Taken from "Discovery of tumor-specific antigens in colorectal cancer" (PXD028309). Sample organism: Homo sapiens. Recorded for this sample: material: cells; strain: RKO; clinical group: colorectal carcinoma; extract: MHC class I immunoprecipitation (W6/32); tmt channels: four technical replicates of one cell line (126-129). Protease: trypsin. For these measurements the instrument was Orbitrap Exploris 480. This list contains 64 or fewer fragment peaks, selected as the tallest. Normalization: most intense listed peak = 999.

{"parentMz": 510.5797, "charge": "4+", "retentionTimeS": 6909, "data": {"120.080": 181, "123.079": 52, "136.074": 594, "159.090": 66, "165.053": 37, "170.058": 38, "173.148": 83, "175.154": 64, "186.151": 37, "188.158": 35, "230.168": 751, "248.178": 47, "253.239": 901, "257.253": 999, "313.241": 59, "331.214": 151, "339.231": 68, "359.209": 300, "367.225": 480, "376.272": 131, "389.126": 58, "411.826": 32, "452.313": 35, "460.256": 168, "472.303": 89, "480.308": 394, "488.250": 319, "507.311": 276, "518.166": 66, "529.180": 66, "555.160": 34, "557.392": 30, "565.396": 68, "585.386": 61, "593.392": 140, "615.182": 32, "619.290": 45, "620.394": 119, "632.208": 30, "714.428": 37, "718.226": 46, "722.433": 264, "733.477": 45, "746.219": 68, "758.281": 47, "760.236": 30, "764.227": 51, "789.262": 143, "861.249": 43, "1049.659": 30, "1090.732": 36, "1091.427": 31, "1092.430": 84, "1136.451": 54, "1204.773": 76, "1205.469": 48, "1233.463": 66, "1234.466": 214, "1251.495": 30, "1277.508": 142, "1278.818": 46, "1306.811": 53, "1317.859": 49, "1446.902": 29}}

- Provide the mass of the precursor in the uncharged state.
  The m/z less the proton mass (1.00728), all multiplied by 4, is 2038.290 Da.

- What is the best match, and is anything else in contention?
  {"[TMT6plex]-HLLELNK[TMT6plex]LIMK[TMT6plex]": "secure"}

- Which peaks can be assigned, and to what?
  y1 +K[TMT6plex] = 376.272; y2 +M = 507.311; y3 +I = 620.394; y4 +L = 733.477; y5 +K[TMT6plex] = 1090.732; y6 +N = 1204.773; y7 +L = 1317.859; y8 +E = 1446.902; b1 +[TMT6plex]-H = 367.225; b2 +L = 480.308; b3 +L = 593.392; b4 +E = 722.433; b7 +LNK[TMT6plex] = 1306.811; a1 = 339.231; a2 = 452.313; a3 = 565.396; a7 = 1278.818; int LNK[TMT6plex] = 585.386; int ELNK[TMT6plex] = 714.428; tag ion = 230.168

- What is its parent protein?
  Centromere protein H (CENPH, Q9H3R5), residues 132 to 142.

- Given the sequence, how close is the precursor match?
  theoretical_mz=510.5809; error=-2.4 ppm.

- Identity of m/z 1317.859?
  It is y7 at m/z 1317.859: the last 7 residues (LNKLIMK), charge 1+.

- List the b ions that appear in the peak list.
  b1, b2, b3, b4 and b7.